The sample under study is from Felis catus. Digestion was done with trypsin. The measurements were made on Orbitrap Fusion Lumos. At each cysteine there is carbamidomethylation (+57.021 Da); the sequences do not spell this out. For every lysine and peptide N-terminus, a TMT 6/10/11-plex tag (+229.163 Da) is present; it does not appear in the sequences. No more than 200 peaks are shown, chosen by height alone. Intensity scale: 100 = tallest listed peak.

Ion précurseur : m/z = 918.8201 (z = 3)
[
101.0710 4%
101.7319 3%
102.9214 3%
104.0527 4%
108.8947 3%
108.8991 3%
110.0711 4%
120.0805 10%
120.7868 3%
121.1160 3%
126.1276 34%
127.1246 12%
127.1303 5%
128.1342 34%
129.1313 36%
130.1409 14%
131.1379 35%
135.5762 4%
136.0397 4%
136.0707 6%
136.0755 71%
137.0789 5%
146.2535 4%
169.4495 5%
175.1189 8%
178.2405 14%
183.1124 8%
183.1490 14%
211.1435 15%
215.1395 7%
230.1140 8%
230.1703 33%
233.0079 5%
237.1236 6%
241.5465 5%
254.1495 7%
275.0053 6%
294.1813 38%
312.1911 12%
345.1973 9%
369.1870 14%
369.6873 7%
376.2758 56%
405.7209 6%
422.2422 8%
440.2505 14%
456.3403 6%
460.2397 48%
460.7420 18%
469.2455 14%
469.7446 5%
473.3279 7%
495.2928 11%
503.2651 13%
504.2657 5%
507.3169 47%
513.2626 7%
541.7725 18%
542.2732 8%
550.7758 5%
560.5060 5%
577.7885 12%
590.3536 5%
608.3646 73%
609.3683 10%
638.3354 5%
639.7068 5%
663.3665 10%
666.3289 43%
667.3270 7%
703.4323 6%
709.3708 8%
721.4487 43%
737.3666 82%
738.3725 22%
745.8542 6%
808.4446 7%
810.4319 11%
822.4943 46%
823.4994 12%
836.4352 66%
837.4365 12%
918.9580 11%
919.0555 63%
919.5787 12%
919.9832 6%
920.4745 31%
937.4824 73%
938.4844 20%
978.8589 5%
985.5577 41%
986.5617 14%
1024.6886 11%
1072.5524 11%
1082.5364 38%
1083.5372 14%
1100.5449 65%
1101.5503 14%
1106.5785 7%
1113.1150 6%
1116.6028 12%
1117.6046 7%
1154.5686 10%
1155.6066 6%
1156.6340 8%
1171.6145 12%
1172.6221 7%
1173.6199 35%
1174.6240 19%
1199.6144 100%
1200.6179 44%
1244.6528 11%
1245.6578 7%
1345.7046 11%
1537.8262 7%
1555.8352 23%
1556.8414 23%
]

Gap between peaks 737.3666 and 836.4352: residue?
It works out to 99.0686, which fits valine (V) (residue mass 99.0684).

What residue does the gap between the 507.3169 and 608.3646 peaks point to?
The gap equals 101.0477 and corresponds to threonine (T), which has a residue mass of 101.0477.

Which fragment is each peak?
104.0527	imm(M)
126.1276	reporter ion
127.1246	reporter ion
127.1303	reporter ion
128.1342	reporter ion
129.1313	reporter ion
130.1409	reporter ion
131.1379	reporter ion
136.0755	imm(Y)
137.0789	imm(Y) 13C
183.1490	internal-PL-CO
211.1435	internal-PL
215.1395	internal-LT
230.1140	internal-TAG
230.1703	tag ion
294.1813	internal-PLT-H2O
312.1911	internal-PLT
345.1973	b_1+
376.2758	y_1+
440.2505	internal-PLTAG
503.2651	b_3+
504.2657	b_3+ 13C
507.3169	y_2+
590.3536	y_3-H2O+
608.3646	y_3+
609.3683	y_3+ 13C
638.3354	a_4+
666.3289	b_4+
667.3270	b_4+ 13C
703.4323	y_4-H2O+
709.3708	a_5+
721.4487	y_4+
737.3666	b_5+
738.3725	b_5+ 13C
808.4446	a_6+
822.4943	y_5+
823.4994	y_5+ 13C
836.4352	b_6+
837.4365	b_6+ 13C
937.4824	b_7+
938.4844	b_7+ 13C
985.5577	y_6+
986.5617	y_6+ 13C
1072.5524	a_8+
1082.5364	b_8-H2O+
1083.5372	b_8-H2O+ 13C
1100.5449	b_8+
1101.5503	b_8+ 13C
1116.6028	y_7+
1117.6046	y_7+ 13C
1155.6066	y_8-H2O+
1171.6145	a_9+
1172.6221	a_9+ 13C
1173.6199	y_8+
1174.6240	y_8+ 13C
1199.6144	b_9+
1200.6179	b_9+ 13C
1244.6528	y_9+
1245.6578	y_9+ 13C
1345.7046	y_10+
1537.8262	y_12-H2O+
1555.8352	y_12+
1556.8414	y_12+ 13C

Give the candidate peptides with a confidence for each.
DGTYAVTYVPLTAGMYTLTMK
Match confidence: confident

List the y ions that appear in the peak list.
y1, y2, y3, y4, y5, y6, y7, y8, y9, y10 and y12.

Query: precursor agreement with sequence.
Theoretical m/z = 918.8215, thus error = -1.5 ppm.

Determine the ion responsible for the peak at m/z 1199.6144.
That's b_9+ at m/z 1199.6144, in other words the first 9 residues (DGTYAVTYV), charge 1+.

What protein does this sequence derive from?
Calponin-homology (CH) domain-containing protein (FLNB, A0ABI7YC43), residues 1187 to 1207.